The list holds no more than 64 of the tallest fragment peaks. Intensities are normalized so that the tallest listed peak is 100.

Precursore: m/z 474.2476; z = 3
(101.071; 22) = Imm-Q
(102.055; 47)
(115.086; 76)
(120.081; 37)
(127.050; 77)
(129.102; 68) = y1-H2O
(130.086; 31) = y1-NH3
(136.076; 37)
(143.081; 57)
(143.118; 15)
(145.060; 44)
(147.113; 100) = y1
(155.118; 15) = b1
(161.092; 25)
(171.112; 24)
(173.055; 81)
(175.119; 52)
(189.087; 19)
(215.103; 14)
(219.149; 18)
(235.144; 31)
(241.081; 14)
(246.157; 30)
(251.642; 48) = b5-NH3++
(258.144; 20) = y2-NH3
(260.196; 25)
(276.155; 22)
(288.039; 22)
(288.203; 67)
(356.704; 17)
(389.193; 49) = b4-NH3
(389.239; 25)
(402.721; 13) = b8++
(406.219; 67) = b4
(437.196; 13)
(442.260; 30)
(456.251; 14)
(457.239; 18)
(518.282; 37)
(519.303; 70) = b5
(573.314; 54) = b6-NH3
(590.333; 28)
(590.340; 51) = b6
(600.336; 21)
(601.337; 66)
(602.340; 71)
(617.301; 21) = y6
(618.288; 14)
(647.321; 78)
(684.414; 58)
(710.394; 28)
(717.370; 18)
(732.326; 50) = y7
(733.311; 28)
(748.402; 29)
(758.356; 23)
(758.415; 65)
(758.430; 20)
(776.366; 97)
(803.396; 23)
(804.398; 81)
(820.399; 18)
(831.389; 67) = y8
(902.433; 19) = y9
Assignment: [+26.0157]-KGGHLAVDGNNGQK
Probability correct: 0.90
Other possibilities: none found
Modifications: an acetaldehyde adduct on the N-terminus; Monoisotopic mass: 1419.7219 Da; Mass error: -0.6 ppm; Matched intensity: 30%; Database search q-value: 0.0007; Neutral mass: 1419.721 Da; Order not fixed by the main ion series: G2-H4, G9-Q13

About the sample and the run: Species sampled: Nicotiana benthamiana. The protein sample was treated with trypsin for digestion. Fragment peaks have been charge-reduced to 1+ wherever their charge could be determined.